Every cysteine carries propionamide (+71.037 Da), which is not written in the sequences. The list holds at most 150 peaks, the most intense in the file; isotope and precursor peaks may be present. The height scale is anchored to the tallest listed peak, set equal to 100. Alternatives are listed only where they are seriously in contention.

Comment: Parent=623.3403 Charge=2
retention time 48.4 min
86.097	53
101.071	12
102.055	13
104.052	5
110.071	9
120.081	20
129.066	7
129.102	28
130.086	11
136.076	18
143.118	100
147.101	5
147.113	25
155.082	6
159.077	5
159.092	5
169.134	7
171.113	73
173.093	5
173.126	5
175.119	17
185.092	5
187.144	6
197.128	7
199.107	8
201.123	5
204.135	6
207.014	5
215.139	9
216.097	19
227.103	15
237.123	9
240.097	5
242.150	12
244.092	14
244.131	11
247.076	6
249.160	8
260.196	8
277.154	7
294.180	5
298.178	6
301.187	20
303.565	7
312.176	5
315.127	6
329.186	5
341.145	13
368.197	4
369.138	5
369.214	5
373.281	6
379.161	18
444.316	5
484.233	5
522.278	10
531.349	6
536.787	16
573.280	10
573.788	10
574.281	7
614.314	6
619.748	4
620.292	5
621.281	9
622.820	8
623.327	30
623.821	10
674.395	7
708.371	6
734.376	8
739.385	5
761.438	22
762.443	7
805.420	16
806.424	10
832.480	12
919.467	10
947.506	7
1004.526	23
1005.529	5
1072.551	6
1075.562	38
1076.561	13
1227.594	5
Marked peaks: 86.097 (imm. L/I) | 101.071 (AG-CO internal) | 129.066 (AG internal) | 129.102 (y1-H2O) | 130.086 (y1-NH3) | 143.118 (a2) | 147.113 (y1) | 159.077 (AS internal) | 171.113 (b2) | 242.150 (b3) | 244.092 (AGD internal) | 260.196 (y2) | 315.127 (AGDA internal) | 373.281 (y3) | 444.316 (y4) | 531.349 (y5) | 761.438 (y7) | 762.443 (y7 iso1) | 832.480 (y8) | 947.506 (y9) | 1004.526 (y10) | 1005.529 (y10 iso1) | 1075.562 (y11) | 1076.561 (y11 iso1)
Proposed sequence: AVAGDASE[Methyl]SALLK (confidence 90%)
Mods: methylation on E8
Theoretical neutral mass: 1244.6612 Da
Precursor error: +3.9 ppm
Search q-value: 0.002
Protein match: Sodium/potassium-transporting ATPase subunit alpha-1 (ATP1A1, Q08DA1)
Protein positions: 444-456
Taxon: Bos taurus
Precursor neutral mass: 1244.666 Da
Stretches of unproven order: A1-V2, S7-E8

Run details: The origin of the sample is Bos taurus. Peptides were produced with trypsin as the protease. The peptides were measured on Q Exactive HF.